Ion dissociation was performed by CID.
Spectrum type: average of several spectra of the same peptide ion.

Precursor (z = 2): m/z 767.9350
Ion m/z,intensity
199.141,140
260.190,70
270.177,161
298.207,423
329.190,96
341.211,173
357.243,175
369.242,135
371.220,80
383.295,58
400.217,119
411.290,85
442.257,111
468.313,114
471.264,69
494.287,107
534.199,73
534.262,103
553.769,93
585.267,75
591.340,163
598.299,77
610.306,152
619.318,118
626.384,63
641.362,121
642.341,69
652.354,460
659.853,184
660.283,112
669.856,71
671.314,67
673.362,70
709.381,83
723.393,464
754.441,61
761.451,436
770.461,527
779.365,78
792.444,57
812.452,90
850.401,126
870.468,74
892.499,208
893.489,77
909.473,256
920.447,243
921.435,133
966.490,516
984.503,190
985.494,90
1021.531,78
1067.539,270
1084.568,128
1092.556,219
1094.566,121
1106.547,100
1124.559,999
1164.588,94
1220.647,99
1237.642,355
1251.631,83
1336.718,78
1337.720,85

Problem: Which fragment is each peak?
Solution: 260.190 (y2); 494.287 (y4); 652.354 (y6); 723.393 (y7); 909.473 (y8); 966.490 (y9); 1067.539 (y10); 534.262 (y10++); 1124.559 (y11); 1237.642 (y12); 619.318 (y12++); 1336.718 (y13); 199.141 (b2); 298.207 (b3); 411.290 (b4); 468.313 (b5); 626.384 (b7); 812.452 (b8); 1106.547 (y11-H2O); 553.769 (y11-H2O++); 610.306 (y12-H2O++); 659.853 (y13-H2O++); 709.381 (y14-H2O++); 383.295 (a4); 270.177 (int(VLG)); 369.242 (int(VVLG)); 371.220 (int(VLGT)); 1337.720 (y13 isotope)

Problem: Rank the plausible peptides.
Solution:
  VVVLGTGWAGTSFLK - 99%